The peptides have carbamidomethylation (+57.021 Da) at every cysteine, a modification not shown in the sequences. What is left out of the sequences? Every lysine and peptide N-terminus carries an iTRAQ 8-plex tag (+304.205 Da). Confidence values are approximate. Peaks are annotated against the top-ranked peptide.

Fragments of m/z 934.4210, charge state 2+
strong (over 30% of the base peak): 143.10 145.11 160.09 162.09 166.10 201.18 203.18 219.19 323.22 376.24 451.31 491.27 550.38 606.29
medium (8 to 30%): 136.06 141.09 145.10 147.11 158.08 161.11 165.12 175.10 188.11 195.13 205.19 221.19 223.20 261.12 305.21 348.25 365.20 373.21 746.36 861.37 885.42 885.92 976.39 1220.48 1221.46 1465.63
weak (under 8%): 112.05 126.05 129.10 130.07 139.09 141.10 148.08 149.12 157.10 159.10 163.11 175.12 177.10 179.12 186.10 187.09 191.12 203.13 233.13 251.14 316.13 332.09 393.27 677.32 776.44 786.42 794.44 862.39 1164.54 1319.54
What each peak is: y1 at 451.31, y2 at 550.38, y4 at 794.44, b1 at 376.24, b2 at 491.27, b3 at 606.29, b4 at 677.32, b6-H3PO4 at 861.37, b7-H3PO4 at 976.39, b10-H3PO4 at 1319.54, a1 at 348.25, precursor-H3PO4²⁺ at 885.42, tag ion at 305.21, precursor-H3PO4²⁺ 13C at 885.92
ID: ADDAS(+79.97)DDEDVK, 99%
Monoisotopic mass: 1866.8346 Da | Intensity explained: 25% | Backbone bonds with an ion: 7 of 10 | Protein match: Ciz1 zinc finger protein, isoform A (Ciz1, Q9VT61) | Protein positions: 377-387 | Precursor neutral mass: 1866.827 Da | Order not fixed by the main ion series: S5-D7, E8-D9

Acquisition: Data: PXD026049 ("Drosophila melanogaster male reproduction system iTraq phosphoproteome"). The sample is from Drosophila melanogaster. Male reproductive systems (testis, accessory gland, ejaculatory duct and bulb) dissected; proteins extracted, digested, iTRAQ-labelled, phosphopeptides enriched with TiO2; LC-MS/MS on Q Exactive HF. Sample conditions: material: male reproductive system (testis, accessory gland, ejaculatory duct, ejaculatory bulb); extract: TiO2 phosphopeptide enrichment; mixed conditions: Wolbachia wMel-infected and uninfected males, 3 replicates each. For digestion, trypsin was used. Instrument = Q Exactive HF; fragmentation = HCD.